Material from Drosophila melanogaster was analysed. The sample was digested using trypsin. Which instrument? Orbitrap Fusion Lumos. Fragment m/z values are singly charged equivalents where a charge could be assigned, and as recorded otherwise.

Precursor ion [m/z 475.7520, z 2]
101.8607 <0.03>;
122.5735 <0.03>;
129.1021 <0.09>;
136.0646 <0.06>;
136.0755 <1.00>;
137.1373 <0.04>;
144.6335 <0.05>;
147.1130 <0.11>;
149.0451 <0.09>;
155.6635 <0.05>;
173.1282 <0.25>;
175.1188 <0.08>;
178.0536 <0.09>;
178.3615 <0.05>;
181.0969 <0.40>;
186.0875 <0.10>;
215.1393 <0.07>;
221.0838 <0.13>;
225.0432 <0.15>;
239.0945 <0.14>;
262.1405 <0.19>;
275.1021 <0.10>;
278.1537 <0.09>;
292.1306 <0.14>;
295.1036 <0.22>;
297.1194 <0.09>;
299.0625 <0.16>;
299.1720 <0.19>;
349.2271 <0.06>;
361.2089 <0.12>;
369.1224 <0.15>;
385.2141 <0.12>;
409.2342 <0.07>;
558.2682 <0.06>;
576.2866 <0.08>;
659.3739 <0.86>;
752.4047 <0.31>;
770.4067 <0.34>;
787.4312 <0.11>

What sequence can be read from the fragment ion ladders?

The precursor sits at m/z 475.7520 with charge 2+, so the neutral mass is 949.489 Da.

y ions, from the C-terminus, starting at water plus a proton (19.018):
y1 147.1130: +128.0952 = K
y2 262.1405: +115.0275 = D
y3 361.2089: +99.0684 = V
y? 659.3739: +298.1650 = unidentified residues
y? 787.4312: +128.0573 = Q
MH+ minus the last y ion: 163.07 = Y

That gives YQ[298.1650]VDK; these steps do not settle the rest.

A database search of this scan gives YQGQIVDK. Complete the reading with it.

The gap of 298.1650 is GQI, calculated 298.164.
Its calculated mass is 949.487 Da, and the precursor gives 949.489.

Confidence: very strong, 98%
Labelled peaks: 136.0755 [Y immonium]; 659.3739 [y6]; 770.4067 [y7-NH3]; 262.1405 [y2]; 299.1720 [internal-GQI]; 292.1306 [b2]; 361.2089 [y3]; 385.2141 [y7-H2O^2+]; 147.1130 [y1]; 787.4312 [y7]; 186.0875 [internal-QG]; 275.1021 [b2-NH3]; 129.1021 [y1-H2O]